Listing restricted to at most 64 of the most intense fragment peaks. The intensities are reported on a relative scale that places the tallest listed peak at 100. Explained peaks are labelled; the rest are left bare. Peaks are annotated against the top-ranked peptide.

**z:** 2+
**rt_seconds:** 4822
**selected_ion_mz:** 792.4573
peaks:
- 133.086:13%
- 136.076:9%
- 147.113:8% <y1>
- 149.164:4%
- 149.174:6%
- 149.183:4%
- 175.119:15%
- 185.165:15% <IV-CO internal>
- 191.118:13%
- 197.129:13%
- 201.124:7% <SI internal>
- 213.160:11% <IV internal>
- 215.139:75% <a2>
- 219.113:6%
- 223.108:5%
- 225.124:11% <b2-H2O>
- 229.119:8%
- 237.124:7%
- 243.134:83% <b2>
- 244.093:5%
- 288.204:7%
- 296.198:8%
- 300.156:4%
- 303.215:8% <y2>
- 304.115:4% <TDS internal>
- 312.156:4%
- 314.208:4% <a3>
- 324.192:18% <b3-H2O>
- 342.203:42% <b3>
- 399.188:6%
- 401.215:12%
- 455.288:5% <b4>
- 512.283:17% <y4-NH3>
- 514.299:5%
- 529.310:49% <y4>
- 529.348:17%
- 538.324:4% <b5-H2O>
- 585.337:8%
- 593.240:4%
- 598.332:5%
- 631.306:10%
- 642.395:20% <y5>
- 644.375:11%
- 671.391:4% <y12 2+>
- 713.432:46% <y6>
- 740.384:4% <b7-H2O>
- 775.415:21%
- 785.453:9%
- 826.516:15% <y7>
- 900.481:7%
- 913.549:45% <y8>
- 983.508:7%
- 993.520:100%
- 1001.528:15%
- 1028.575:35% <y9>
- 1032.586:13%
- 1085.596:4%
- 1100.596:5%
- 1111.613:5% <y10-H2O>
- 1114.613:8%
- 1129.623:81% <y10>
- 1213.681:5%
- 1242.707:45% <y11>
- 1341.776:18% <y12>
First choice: EIVITDSIALPERK
Confidence in the match: confident
PTMs: none | Formula: C70H122N18O23 | Theoretical neutral mass: 1582.8930 Da | Intensity explained: 63% | Backbone bonds with an ion: 11 of 13 | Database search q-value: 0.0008 | From protein: Ribose-phosphate pyrophosphokinase (prs, Q8RHM2) | Species: Fusobacterium nucleatum | Precursor neutral mass: 1582.900 Da | Residues the ladder does not order: E1-I2, P11-E12

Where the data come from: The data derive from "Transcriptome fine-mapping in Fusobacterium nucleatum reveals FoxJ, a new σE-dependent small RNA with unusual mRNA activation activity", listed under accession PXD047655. Biological source: Fusobacterium nucleatum subsp. nucleatum ATCC 23726. Sample conditions: strain: ATCC 23726; material: cells; genome: NZ_CP028109.1. Cleaved with trypsin. Instrument: Orbitrap Fusion; fragmentation: HCD.